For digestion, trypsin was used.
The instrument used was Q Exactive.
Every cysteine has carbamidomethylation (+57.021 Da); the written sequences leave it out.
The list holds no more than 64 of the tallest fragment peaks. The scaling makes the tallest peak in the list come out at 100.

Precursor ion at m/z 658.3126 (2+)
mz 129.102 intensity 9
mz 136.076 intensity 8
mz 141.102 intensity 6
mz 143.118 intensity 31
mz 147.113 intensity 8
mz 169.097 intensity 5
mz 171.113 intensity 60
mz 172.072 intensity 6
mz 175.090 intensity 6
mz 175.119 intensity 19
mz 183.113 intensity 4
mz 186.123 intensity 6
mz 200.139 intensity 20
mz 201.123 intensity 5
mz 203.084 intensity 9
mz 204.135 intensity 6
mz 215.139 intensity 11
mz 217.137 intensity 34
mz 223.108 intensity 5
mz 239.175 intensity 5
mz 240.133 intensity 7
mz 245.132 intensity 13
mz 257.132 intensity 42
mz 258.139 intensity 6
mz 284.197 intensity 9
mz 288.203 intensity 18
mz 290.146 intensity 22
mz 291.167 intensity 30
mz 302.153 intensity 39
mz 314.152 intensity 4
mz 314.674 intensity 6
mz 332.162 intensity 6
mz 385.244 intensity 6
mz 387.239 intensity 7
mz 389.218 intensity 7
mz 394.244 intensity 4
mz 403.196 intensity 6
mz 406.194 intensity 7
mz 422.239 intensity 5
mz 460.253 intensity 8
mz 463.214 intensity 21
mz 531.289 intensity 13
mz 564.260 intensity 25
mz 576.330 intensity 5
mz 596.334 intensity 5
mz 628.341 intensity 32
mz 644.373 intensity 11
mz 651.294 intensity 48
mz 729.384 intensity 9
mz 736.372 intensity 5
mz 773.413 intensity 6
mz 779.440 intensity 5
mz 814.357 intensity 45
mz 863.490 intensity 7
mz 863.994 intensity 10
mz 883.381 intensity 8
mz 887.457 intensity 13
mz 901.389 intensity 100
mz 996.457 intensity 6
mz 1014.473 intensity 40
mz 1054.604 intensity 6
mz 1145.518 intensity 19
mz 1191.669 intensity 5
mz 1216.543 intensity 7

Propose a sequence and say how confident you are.
VAMLSYSTGDSGK
Probability: 99%

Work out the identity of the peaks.
147.113 [y1]; 204.135 [y2]; 291.167 [y3]; 406.194 [y4]; 463.214 [y5]; 564.260 [y6]; 651.294 [y7]; 814.357 [y8]; 901.389 [y9]; 1014.473 [y10]; 1145.518 [y11]; 1216.543 [y12]; 171.113 [b2]; 302.153 [b3]; 129.102 [y1-H2O]; 186.123 [y2-H2O]; 883.381 [y9-H2O]; 996.457 [y10-H2O]; 143.118 [a2]; 175.090 [internal AM-CO]; 183.113 [internal LS-H2O]; 201.123 [internal LS]; 203.084 [internal AM]; 217.137 [internal ML-CO]; 245.132 [internal ML]; 314.152 [internal MLS-H2O]; 332.162 [internal MLS]; 403.196 [internal AMLS]; 136.076 [Imm-Y]

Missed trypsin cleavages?
None were missed.

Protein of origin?
Phosphate acetyltransferase (pta, P9WHP1), residues 561 to 573.

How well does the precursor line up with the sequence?
Theory gives m/z 658.3136; the error is then -1.5 ppm.

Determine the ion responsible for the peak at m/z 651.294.
The ion y7 gives the peak at m/z 651.294; it corresponds to the last 7 residues (STGDSGK), charge 1+.